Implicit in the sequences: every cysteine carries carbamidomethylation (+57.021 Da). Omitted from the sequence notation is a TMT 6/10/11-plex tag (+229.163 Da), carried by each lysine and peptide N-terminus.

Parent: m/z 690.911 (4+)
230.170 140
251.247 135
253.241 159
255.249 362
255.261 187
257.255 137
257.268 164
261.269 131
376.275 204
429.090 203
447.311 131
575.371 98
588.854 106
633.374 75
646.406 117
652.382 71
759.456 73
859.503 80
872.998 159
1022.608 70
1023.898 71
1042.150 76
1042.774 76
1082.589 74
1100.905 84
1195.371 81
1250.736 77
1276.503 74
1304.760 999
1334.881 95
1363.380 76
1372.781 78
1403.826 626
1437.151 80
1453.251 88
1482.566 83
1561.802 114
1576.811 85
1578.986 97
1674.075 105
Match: EKYPSLQVIGGNVVTAAQAK (prob. 0.90)
PTMs: only the fixed ones
Matched intensity: 43%
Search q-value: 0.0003
Protein match: Inosine-5'-monophosphate dehydrogenase (IMPDH, A0A3Q2FFV4)
Residues: 292-311
Organism: Cyprinodon variegatus
Fragment assignments:
376.275	y1
447.311	y2
575.371	y3
646.406	y4
588.854	b6++
1304.760	b7
1403.826	b8
872.998	b12++
230.170	cleaved tag

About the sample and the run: Material from Cyprinodon variegatus was analysed. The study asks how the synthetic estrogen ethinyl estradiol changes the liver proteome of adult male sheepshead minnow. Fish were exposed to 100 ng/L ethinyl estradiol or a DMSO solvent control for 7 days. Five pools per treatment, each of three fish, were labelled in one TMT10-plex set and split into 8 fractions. Sample conditions: run type: fraction series; material: liver; sex: male; TMT mix: 5 ethinyl estradiol 100 ng/L pools and 5 solvent control (DMSO) pools; time: 7 days exposure. Peptides were produced with trypsin as the protease. Instrument for these spectra: LTQ Orbitrap Elite.